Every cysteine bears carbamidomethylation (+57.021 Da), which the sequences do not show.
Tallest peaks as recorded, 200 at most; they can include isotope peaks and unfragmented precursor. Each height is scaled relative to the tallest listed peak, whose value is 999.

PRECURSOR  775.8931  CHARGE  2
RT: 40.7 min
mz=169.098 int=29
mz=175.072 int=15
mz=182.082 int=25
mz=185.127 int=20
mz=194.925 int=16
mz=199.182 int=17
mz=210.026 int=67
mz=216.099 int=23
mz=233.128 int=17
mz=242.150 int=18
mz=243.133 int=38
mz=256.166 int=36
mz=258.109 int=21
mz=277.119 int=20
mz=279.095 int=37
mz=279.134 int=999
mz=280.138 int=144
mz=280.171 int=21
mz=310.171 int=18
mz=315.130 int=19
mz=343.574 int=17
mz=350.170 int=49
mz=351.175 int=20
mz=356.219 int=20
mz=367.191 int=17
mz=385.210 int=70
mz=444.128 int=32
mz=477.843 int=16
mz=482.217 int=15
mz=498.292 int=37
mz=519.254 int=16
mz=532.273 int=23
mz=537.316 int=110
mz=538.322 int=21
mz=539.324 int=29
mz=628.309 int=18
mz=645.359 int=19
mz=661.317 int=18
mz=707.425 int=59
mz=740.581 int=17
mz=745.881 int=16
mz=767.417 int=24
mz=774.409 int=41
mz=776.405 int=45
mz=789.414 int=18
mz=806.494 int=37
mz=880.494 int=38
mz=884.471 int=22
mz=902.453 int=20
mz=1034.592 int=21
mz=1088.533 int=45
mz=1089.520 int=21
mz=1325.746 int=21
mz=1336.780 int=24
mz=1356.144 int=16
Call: AALELFEQEGLAPY
Match probability: 0.99
Modifications: none; Intensity explained: 63%; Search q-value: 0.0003; Neutral mass: 1549.772 Da; Order not shown by the fragments: A1-L3, E7-Q8, E9-G10
Ion assignments: 279.134 is y2, 280.138 is y2 isotope, 385.210 is b4, 350.170 is y3, 1088.533 is b10, 243.133 is internal-LE, 498.292 is b5, 256.166 is b3, 169.098 is internal-AP, 182.082 is y1, 258.109 is internal-EQ, 277.119 is internal-FE, 356.219 is internal-LEL, 902.453 is b8, 185.127 is internal-AL, 351.175 is y3 isotope, 645.359 is b6, 315.130 is internal-QEG, 242.150 is internal-GLA, 367.191 is b4-H2O

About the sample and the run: Experimental condition: organism: Plasmodium falciparum; strain: NF54; extract: streptavidin pull-down of biotinylated proteins; method: nanoLC-MS/MS Orbitrap Exploris 480 DDA positive mode. The digest was prepared with trypsin. The experiment used HCD for fragmentation.